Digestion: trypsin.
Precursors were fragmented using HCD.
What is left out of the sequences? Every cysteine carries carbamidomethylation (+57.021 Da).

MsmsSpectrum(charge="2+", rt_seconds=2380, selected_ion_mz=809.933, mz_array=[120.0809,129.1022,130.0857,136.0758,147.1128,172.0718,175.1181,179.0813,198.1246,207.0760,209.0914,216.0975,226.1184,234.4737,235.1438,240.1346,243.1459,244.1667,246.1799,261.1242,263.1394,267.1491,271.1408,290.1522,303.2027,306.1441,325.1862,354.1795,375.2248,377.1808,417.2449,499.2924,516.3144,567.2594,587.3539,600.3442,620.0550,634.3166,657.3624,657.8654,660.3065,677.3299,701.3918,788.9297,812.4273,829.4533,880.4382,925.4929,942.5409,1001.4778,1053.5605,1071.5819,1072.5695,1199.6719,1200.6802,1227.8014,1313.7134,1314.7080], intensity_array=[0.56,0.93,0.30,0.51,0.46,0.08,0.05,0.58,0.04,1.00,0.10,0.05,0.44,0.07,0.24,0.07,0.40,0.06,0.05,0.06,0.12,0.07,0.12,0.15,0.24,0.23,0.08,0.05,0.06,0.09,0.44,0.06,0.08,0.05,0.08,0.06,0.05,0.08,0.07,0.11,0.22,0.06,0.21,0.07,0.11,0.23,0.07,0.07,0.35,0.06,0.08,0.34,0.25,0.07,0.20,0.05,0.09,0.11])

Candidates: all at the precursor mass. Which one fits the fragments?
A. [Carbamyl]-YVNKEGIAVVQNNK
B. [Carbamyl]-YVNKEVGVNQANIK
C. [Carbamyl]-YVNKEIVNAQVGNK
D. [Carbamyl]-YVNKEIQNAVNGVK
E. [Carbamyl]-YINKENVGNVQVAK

Best fit: D

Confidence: confident
Identified fragments: y_1 = 147.11, y_2 = 246.18, y_3 = 303.20, y_4 = 417.24, y_5 = 516.31, y_6 = 587.35, y_7 = 701.39, y_8 = 829.45, y_9 = 942.54, y_10 = 1071.58, y_11 = 1199.67, y_11^2 = 600.34, y_12 = 1313.71, y_12^2 = 657.36, b_1 = 207.08, b_2 = 306.14, b_5 = 677.33, y_1-H2O = 129.10, y_1-NH3 = 130.09, y_5-NH3 = 499.29, y_8-NH3 = 812.43, y_10-H2O = 1053.56, b_5-NH3 = 660.31, a_1 = 179.08, int NG = 172.07, int NK = 243.15, int VNG = 271.14, Imm-Y = 136.08, y_12^2 iso1 = 657.87, y_12 iso1 = 1314.71